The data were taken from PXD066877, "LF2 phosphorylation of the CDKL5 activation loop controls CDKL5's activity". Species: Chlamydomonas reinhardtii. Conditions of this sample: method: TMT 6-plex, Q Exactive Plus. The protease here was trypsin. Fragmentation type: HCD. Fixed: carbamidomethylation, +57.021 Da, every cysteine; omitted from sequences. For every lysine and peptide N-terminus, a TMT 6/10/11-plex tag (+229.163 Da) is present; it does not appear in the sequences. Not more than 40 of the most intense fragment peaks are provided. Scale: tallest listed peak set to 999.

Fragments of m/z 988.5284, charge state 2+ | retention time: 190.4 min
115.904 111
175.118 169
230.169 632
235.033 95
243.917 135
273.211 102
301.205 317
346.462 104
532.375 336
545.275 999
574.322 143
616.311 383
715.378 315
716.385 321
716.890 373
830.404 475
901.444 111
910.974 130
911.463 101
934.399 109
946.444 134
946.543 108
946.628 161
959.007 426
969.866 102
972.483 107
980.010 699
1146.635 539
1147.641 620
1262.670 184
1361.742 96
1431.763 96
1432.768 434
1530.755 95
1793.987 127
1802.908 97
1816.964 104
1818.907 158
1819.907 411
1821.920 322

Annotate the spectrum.
- 175.118: y1
- 532.375: y2
- 1146.635: y9
- 1431.763: y12
- 716.385: y12++
- 301.205: b1
- 545.275: b3
- 616.311: b4
- 715.378: b5
- 830.404: b6
- 901.444: b7
- 972.483: b8
- 273.211: a1
- 980.010: precursor-NH3++
- 230.169: intact tag
- 716.890: y12++ isotope
- 1147.641: y9 isotope

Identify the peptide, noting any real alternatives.
AEDAVDAAAASNEKR (prob. 99%)

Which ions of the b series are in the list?
b1, b3, b4, b5, b6, b7 and b8.

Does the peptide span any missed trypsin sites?
1 missed, following K14.

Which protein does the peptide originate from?
Fungal lipase-type domain-containing protein (CHLRE_09g390615v5, A0A2K3DE56), residues 405 to 419.